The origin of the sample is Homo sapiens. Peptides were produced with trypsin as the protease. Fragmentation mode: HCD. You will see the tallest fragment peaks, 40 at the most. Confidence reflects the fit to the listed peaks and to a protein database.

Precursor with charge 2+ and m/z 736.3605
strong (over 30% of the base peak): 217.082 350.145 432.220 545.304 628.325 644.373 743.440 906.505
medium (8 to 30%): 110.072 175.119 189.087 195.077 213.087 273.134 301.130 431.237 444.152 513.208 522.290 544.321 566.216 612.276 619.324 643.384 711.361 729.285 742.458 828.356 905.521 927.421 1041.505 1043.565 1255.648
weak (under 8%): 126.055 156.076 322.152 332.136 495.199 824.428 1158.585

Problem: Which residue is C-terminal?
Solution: Arginine, i.e. R.

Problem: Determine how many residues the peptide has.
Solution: Residues: 13.

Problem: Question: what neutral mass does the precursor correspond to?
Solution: Evaluating 2 × (m/z − 1.00728) gives 1470.706 Da.

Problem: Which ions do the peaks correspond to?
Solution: Imm-H 110.07, y1 175.12, a2 189.09, int. PD 213.09, b2 217.08, int. HY-CO 273.13, int. HY 301.13, int. PDH 350.15, y4 432.22, int. PDHY 513.21, y9^2 522.29, y5 545.30, b5 566.22, int. PDHYV 612.28, y11-H2O^2 619.32, y11^2 628.33, y6 644.37, b6 729.29, y7 743.44, b7 828.36, y8 906.51, b8 927.42, y9 1043.57, y10 1158.59, y11 1255.65

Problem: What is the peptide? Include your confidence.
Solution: SEPDHYVVIGAQ(deam)R
ID confidence: high

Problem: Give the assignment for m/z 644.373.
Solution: The annotation at m/z 644.373 is y6, which stands for the last 6 residues (VIGAQR), charge 1+.

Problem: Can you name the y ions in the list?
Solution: y1, y4, y5, y6, y7, y8, y9, y10 and y11.

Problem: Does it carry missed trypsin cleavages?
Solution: No.